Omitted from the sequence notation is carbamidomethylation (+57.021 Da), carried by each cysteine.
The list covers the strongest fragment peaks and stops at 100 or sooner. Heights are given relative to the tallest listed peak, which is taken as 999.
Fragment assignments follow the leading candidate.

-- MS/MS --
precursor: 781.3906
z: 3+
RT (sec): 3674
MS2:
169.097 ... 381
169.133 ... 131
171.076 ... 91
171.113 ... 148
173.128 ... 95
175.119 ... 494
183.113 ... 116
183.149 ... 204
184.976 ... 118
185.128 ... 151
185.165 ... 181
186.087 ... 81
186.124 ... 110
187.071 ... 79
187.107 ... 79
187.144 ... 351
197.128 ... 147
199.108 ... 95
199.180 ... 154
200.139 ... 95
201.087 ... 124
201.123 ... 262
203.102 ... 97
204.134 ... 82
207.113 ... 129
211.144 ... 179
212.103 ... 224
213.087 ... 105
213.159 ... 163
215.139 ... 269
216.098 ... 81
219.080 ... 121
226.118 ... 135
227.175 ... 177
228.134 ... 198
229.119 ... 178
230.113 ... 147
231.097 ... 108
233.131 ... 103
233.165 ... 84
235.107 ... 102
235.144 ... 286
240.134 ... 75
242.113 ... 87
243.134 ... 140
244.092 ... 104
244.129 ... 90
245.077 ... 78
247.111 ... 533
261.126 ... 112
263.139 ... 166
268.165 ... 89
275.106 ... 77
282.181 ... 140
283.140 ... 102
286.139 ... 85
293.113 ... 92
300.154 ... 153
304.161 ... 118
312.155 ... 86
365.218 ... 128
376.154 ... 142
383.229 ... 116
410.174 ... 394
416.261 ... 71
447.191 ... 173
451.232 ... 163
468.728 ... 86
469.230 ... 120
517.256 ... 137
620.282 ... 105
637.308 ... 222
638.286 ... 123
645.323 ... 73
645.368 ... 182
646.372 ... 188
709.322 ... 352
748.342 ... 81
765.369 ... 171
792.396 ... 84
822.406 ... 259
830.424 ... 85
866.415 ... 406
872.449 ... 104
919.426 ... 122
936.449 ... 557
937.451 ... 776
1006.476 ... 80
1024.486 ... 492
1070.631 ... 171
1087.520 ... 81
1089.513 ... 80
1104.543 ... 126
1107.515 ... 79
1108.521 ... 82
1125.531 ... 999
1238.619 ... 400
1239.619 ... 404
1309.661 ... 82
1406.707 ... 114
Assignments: [(169.097, "internal PA"), (175.119, "y1"), (185.128, "internal AL"), (187.071, "internal DA"), (187.144, "internal IT-CO"), (197.128, "internal IT-H2O"), (200.139, "internal LN-CO"), (201.123, "internal ID-CO"), (212.103, "internal NP"), (215.139, "internal IT"), (226.118, "y3 2+"), (228.134, "internal LN"), (229.119, "internal ID"), (230.113, "internal TQ"), (233.131, "internal M(ox)I-CO"), (235.144, "a2"), (247.111, "internal VM(ox)"), (261.126, "internal M(ox)I"), (263.139, "b2"), (282.181, "internal PAI"), (283.140, "internal NPA"), (300.154, "internal IDA"), (304.161, "y2"), (376.154, "internal M(ox)ID"), (383.229, "internal PAIT"), (410.174, "b3"), (447.191, "internal M(ox)IDA"), (451.232, "y3"), (469.230, "y7 2+"), (637.308, "y4"), (638.286, "b5"), (645.323, "b6-CH4SO"), (709.322, "b6"), (748.342, "y5-NH3"), (765.369, "y5"), (822.406, "b7"), (866.415, "y6"), (872.449, "b8-CH4SO"), (919.426, "b8-NH3"), (936.449, "b8"), (937.451, "y7"), (1006.476, "y8-H2O"), (1024.486, "y8"), (1087.520, "b10-NH3"), (1104.543, "b10"), (1107.515, "y9-H2O"), (1108.521, "y9-H2O isotope"), (1125.531, "y9"), (1238.619, "y10"), (1239.619, "y10 isotope"), (1309.661, "y11"), (1406.707, "y12")]
Matches:
* YVM(ox)IDALNPAITSATQWFER	99%
PTMs: oxidation on M3
Formula: C106H160N26O32S
Monoisotopic mass: 2341.1413 Da
Mass error: +3.7 ppm
Intensity explained: 69%
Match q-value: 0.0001
From protein: Adenylosuccinate lyase (purB, C7GDM6)
Protein positions: 315-334
Organism: Roseburia intestinalis
Neutral mass: 2341.150 Da
Residues the ladder does not order: Y1-V2, I4-D5

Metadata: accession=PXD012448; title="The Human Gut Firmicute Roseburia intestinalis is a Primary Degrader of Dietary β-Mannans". Sampled organism(s): Roseburia intestinalis L1-82. The digesting enzyme was trypsin. Run on Q Exactive, fragmented with HCD.